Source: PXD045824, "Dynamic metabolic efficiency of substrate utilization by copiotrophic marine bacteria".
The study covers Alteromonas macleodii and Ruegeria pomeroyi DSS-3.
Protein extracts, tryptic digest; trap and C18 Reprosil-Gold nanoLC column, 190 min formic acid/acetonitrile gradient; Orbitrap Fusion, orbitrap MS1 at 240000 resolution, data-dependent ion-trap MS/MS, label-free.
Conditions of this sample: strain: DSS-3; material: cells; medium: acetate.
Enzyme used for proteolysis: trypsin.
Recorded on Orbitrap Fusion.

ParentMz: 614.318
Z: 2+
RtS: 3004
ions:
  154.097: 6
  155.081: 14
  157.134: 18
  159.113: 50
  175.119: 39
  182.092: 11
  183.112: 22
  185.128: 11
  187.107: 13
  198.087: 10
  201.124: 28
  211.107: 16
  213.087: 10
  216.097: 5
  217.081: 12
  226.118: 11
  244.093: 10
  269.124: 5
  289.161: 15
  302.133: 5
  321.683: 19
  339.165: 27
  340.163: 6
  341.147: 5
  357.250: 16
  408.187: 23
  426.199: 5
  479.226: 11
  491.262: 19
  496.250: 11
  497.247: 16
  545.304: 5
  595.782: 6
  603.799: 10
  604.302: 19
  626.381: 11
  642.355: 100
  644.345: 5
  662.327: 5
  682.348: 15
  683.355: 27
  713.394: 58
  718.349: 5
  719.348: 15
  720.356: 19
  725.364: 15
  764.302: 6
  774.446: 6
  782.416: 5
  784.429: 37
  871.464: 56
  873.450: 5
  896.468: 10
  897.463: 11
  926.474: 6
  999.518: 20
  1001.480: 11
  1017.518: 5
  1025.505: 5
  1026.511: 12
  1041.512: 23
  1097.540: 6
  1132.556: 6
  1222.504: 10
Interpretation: EVQSAAPGALER
P(correct): 0.99
PTMs: none
Molecular formula: C51H86N16O19
Calculated monoisotopic mass: 1226.6255 Da
Backbone bonds with an ion: 7 of 11
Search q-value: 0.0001
Protein's organism: Ruegeria pomeroyi
Residues the ladder does not order: E1-V2, G8-E11
Labelled peaks: 175.119 [y1], 545.304 [y5], 642.355 [y6], 321.683 [y6++], 713.394 [y7], 784.429 [y8], 871.464 [y9], 999.518 [y10], 491.262 [y10-H2O++], 211.107 [b2-H2O], 339.165 [b3-H2O], 426.199 [b4-H2O], 201.124 [a2], 155.081 [internal-PG], 157.134 [internal-AL-CO], 185.128 [internal-AL], 198.087 [internal-QS-H2O], 216.097 [internal-QS], 226.118 [internal-APG]